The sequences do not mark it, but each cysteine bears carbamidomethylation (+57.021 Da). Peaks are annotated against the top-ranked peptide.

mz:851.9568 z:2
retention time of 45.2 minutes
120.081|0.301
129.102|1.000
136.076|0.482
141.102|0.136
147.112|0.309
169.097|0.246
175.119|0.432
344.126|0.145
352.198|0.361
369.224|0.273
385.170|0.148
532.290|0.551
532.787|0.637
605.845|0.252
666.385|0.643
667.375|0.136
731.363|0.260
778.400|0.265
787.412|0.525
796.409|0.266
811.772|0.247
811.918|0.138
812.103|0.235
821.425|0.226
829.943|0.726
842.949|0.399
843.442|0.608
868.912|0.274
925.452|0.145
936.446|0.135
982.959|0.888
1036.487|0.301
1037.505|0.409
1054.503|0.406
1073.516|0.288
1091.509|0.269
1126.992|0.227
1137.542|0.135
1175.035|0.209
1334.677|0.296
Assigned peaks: 175.119 (y1 +R) | 369.224 (y3 +PP) | 666.385 (y6 +PVT) | 1037.505 (b10) | 1334.677 (b13 +PVT) | 352.198 (y3-NH3) | 842.949 (parent-H2O^2+) | 843.442 (parent-NH3^2+) | 120.081 (F immonium) | 136.076 (Y immonium)
Candidate: FTYGGLNAGRPVTPPR [60%]
Measured neutral mass: 1701.899 Da

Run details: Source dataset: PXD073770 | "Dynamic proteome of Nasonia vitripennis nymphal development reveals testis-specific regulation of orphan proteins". Sample source (organism): Nasonia vitripennis. Digestion of the proteins employed trypsin. What were the spectra measured on? Q Exactive HF.